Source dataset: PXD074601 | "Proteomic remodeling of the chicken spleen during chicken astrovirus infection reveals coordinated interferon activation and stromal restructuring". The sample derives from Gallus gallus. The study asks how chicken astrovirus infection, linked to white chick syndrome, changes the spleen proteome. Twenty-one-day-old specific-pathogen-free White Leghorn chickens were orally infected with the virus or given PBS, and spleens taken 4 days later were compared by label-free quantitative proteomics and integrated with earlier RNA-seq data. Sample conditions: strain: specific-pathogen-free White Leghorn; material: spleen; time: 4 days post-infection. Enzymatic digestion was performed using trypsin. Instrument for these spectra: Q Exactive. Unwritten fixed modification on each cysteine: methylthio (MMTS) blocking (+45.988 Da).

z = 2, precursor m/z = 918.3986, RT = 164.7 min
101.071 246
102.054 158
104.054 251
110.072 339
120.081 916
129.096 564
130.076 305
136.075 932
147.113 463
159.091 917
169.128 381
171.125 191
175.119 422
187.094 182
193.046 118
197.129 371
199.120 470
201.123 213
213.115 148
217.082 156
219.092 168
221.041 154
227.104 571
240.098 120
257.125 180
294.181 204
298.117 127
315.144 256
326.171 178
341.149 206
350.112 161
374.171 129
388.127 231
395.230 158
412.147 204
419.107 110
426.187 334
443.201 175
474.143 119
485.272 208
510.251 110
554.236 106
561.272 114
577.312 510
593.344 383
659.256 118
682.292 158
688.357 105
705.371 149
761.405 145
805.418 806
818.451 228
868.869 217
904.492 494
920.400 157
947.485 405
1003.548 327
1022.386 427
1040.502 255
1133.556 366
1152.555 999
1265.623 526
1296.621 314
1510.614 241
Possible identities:
* VPEFNNLTDFCDTFK (confidence 99%)
PTMs: only the fixed ones | Theoretical neutral mass: 1834.7906 Da | Precursor mass error: -4.3 ppm | Intensity explained: 19% | Bonds covered: 10 of 14 | Protein match: Myoferlin (MYOF, A0A8V0ZD63) | Species: Gallus gallus | Measured neutral mass: 1834.783 Da
Ion assignments:
120.081: imm(F)
147.113: y1
1022.386: y8
197.129: b2
1510.614: y12
868.869: y14^2+
294.181: y2
326.171: b3
682.292: y11^2+
395.230: y3
102.054: imm(E)
659.256: y5
510.251: y4